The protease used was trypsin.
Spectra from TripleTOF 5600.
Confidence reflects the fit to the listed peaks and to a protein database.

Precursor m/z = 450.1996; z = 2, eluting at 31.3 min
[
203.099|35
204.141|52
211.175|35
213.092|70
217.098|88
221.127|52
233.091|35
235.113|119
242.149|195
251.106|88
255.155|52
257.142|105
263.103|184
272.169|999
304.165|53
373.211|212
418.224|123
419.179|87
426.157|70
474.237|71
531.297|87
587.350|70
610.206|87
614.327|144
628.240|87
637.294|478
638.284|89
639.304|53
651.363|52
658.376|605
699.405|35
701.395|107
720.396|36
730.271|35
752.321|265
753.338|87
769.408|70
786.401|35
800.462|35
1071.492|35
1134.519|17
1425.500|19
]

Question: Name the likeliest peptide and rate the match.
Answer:
1) FDYSDPR [95%]

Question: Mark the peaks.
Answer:
mz,ion
263.10,b(2)
272.17,y(2)
637.29,y(5)
752.32,y(6)